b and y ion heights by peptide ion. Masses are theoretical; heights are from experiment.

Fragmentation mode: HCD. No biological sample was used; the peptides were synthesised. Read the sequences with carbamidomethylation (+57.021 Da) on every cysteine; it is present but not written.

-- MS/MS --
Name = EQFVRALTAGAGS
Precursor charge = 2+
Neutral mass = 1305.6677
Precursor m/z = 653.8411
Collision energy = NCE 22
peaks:
106.050,9 y1+
163.071,59 y2+
234.108,20 y3+
258.108,39 b2+
291.130,68 y4+
362.167,55 y5+
405.177,13 b3+
422.737,1 b7++
463.215,70 y6+
473.261,9 b8++
504.245,6 b4+
508.780,14 b9++
525.291,2 y11++
537.291,100 b10++
572.809,85 b11++
576.299,7 y7+
589.320,2 y12++
601.320,57 b12++
647.336,7 y8+
660.346,10 b5+
731.383,8 b6+
803.437,25 y9+
844.468,66 b7+
902.505,15 y10+
945.515,42 b8+
1016.552,63 b9+
1049.574,40 y11+
1073.574,32 b10+
1144.611,27 b11+
1201.632,3 b12+

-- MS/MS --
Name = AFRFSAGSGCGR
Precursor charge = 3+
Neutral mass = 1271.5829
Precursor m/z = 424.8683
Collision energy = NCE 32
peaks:
175.119,16 y1+
196.589,6 y3++
219.113,6 b2+
225.100,5 y4++
232.140,29 y2+
268.616,10 y5++
305.161,2 b5++
375.214,19 b3+
392.171,42 y3+
449.193,100 y4+
522.282,6 b4+
527.746,22 y10++
536.225,48 y5+
593.246,74 y6+
601.280,26 y11++
609.314,39 b5+
664.283,11 y7+
680.352,18 b6+
737.373,27 b7+
751.315,3 y8+
824.405,2 b8+
898.384,3 y9+

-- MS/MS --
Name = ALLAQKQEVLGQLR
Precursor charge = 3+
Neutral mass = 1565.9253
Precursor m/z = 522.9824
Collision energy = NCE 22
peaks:
185.128,27 b2+
288.203,1 y2+
293.687,9 y5++
298.213,11 b3+
343.221,3 y6++
369.250,4 b4+
377.235,2 b7++
416.262,3 y3+
441.756,16 b8++
473.283,52 y4+
491.290,15 b9++
497.308,3 b5+
535.819,5 y9++
547.832,4 b10++
586.367,46 y5+
599.849,12 y10++
625.403,1 b6+
635.367,53 y11++
685.436,8 y6+
691.909,100 y12++
748.451,1 y13++
753.462,2 b7+
814.478,3 y7+
882.504,13 b8+
942.537,2 y8+
981.573,9 b9+

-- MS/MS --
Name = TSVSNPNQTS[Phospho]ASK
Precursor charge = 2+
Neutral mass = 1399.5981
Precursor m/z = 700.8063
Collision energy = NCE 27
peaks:
147.113,3 y1+
189.087,11 b2+
234.145,6 y2+
288.155,10 b3+
375.187,12 b4+
456.695,9 y8++
472.180,4 y4+
489.230,9 b5+
513.716,8 y9++
557.232,3 y10++
573.228,4 y5+
606.766,14 y11++
912.382,100 y8+
1026.425,17 y9+
1113.457,39 y10+
1212.526,7 y11+

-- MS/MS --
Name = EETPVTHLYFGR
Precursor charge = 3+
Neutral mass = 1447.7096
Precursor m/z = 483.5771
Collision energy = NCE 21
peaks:
259.092,5 b2+
360.140,1 b3+
379.209,4 y3+
396.711,3 y6++
447.235,14 y7++
496.769,12 y8++
542.272,4 y4+
545.296,100 y9++
595.819,33 y10++
655.356,2 y5+
660.341,1 y11++
893.463,1 y7+

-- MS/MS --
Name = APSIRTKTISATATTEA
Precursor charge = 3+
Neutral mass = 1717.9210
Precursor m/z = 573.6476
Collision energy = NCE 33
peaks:
169.097,32 b2+
219.098,29 y2+
256.129,44 b3+
320.145,17 y3+
369.213,2 b4+
377.732,7 b7++
428.256,17 b8++
484.798,17 b9++
525.314,22 b5+
528.314,24 b10++
563.833,41 b11++
614.356,100 b12++
626.362,12 b6+
649.875,93 b13++
700.399,54 b14++
750.923,27 b15++
754.457,20 b7+
775.923,5 y15++
815.444,12 b16++
855.505,12 b8+
968.589,27 b9+
1055.621,12 b10+
1126.658,17 b11+
1227.706,7 b12+
1298.743,7 b13+

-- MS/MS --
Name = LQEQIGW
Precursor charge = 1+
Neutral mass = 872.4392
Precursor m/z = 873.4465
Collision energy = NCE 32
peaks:
205.097,14 y1+
242.150,100 b2+
262.119,17 y2+
371.193,46 b3+
375.203,9 y3+
499.251,36 b4+
612.335,10 b5+

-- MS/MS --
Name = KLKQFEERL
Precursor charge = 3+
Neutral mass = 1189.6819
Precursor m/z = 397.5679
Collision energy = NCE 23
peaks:
242.186,14 b2+
288.203,3 y2+
347.182,7 y5++
387.729,3 b6++
417.246,38 y3+
475.259,41 y7++
531.801,100 y8++
546.288,41 y4+
693.357,28 y5+
821.415,17 y6+

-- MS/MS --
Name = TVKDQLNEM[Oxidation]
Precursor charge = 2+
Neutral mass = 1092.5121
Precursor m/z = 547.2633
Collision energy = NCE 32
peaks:
166.053,100 y1+
201.123,20 b2+
295.096,12 y2+
329.218,2 b3+
343.198,1 b6++
400.219,2 b7++
409.139,10 y3+
444.245,10 b4+
464.740,4 b8++
522.223,3 y4+
572.304,14 b5+
685.388,16 b6+
799.431,12 b7+
893.403,40 y7+
928.473,10 b8+
992.472,2 y8+

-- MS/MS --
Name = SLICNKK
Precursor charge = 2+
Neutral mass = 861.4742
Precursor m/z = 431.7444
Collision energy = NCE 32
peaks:
147.113,23 y1+
201.123,41 b2+
275.208,15 y2+
314.207,2 b3+
331.686,23 y5++
388.228,9 y6++
389.251,15 y3+
549.281,66 y4+
662.365,100 y5+
775.449,3 y6+

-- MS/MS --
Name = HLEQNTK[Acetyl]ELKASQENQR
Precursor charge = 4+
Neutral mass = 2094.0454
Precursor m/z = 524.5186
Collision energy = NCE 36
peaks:
126.079,7 b2++
175.119,19 y1+
251.150,81 b2+
303.178,20 y2+
362.175,43 b6++
380.193,25 b3+
417.220,52 y3+
480.746,32 y8++
508.251,43 b4+
537.289,21 y9++
546.263,51 y4+
601.810,31 y10++
622.294,34 b5+
674.322,17 y5+
686.863,48 y11++
723.342,38 b6+
737.386,19 y12++
761.354,66 y6+
832.391,100 y7+
893.448,4 b7+
960.486,27 y8+
1073.570,13 y9+

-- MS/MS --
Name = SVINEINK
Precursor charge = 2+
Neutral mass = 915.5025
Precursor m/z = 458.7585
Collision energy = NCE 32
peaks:
147.113,6 y1+
187.108,44 b2+
261.156,47 y2+
300.192,3 b3+
365.708,3 y6++
374.240,23 y3+
503.282,18 y4+
543.277,1 b5+
617.325,62 y5+
730.409,100 y6+
829.478,1 y7+

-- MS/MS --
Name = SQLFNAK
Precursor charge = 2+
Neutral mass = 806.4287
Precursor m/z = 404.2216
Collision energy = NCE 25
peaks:
147.113,4 y1+
216.098,56 b2+
218.150,7 y2+
329.182,4 b3+
332.193,13 y3+
360.706,2 y6++
479.261,33 y4+
592.345,100 y5+
720.404,2 y6+

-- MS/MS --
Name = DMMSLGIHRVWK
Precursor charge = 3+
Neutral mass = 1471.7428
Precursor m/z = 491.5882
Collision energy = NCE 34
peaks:
147.113,36 y1+
247.075,46 b2+
333.192,21 y2+
363.214,14 y5++
378.115,3 b3+
419.756,6 y6++
432.261,5 y3+
448.267,47 y7++
504.809,35 y8++
548.325,91 y9++
588.362,13 y4+
613.845,100 y10++
679.365,3 y11++
725.421,31 y5+
838.505,6 y6+
895.526,25 y7+
1008.610,5 y8+
1095.642,4 y9+